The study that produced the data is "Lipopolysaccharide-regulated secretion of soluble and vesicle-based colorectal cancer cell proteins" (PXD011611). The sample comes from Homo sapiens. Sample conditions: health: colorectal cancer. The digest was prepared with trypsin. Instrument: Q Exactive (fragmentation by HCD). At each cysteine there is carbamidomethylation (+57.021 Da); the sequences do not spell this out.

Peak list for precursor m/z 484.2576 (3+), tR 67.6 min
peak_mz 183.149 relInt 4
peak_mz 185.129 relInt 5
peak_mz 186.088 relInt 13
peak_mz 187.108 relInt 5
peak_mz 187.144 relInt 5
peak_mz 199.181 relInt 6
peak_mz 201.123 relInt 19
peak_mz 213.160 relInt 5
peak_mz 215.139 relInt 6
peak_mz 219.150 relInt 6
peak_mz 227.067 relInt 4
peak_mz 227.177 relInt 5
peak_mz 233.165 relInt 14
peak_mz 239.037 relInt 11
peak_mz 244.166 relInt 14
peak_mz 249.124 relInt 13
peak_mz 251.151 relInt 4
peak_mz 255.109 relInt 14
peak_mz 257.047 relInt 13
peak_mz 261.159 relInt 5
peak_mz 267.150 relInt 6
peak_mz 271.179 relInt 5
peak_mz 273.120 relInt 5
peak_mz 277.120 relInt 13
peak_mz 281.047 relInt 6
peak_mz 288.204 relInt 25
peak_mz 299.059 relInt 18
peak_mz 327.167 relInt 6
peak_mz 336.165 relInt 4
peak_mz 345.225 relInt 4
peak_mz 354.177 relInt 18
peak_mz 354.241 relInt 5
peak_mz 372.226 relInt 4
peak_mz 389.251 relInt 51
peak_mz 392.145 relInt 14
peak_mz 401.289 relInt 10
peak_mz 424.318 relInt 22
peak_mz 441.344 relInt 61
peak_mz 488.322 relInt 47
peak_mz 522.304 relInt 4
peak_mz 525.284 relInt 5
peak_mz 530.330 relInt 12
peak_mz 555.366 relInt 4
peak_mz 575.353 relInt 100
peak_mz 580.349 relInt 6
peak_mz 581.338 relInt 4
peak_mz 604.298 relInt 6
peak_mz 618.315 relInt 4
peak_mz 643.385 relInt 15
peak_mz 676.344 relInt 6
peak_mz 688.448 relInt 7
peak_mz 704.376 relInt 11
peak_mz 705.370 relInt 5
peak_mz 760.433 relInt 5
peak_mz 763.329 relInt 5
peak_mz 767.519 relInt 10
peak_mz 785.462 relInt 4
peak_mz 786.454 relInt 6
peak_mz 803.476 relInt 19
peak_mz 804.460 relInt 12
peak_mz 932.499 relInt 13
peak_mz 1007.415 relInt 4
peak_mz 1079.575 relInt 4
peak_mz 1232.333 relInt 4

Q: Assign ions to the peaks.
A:
| m/z | ion |
|---|---|
| 288.204 | y2 |
| 389.251 | y3 |
| 488.322 | y4 |
| 575.353 | y5 |
| 932.499 | y8 |
| 1079.575 | y9 |
| 186.088 | b2 |
| 273.120 | b3 |
| 763.329 | b7 |
| 271.179 | y2-NH3 |
| 372.226 | y3-NH3 |
| 785.462 | y7-H2O |
| 255.109 | b3-H2O |
| 354.177 | b4-H2O |
| 187.108 | int(SV) |
| 187.144 | int(TL-CO) |
| 201.123 | int(LS) |
| 215.139 | int(TL) |
| 249.124 | int(FE-CO) |
| 277.120 | int(FE) |
| 392.145 | int(FED) |

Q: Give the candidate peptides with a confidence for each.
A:
1) ANSVFEDLSVTLR [0.99]

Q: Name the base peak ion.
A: You are looking at y5 at m/z 575.353, which corresponds to the last 5 residues (SVTLR), charge 1+.

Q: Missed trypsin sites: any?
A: No.

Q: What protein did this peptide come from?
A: Renin receptor (ATP6AP2, O75787), residues 140 to 152.

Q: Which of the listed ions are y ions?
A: y2, y3, y4, y5, y8 and y9.